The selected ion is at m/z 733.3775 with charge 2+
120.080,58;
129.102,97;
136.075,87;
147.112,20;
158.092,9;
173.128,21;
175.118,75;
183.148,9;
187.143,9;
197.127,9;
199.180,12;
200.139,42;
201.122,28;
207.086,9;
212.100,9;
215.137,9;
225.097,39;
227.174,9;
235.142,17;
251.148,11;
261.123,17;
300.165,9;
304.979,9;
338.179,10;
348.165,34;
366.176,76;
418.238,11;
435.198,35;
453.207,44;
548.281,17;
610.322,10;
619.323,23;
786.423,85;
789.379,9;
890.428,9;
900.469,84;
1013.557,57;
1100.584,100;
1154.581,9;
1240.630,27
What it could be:
1. DIHSINPAQLMAR (prob. 99%)
Elemental formula: C62H104N20O19S | Error: -7.0 ppm | Intensity explained: 59% | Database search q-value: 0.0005 | Organism: Mus musculus
Peak labels: y1-NH3 (158.092), y1 (175.118), a2 (201.122), int(HS-H2O) (207.086), int(HS) (225.097), int(IH) (251.148), a3 (338.179), b3-H2O (348.165), b3 (366.176), b4-H2O (435.198), b4 (453.207), b5-H2O (548.281), y11-H2O++ (610.322), y11++ (619.323), y7 (786.423), y8 (900.469), y9 (1013.557), y10 (1100.584)

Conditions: Biological source: Mus musculus. The sample: material: male germ cells; fraction: fraction 4. The digesting enzyme was trypsin. These are HCD spectra acquired on Q Exactive HF.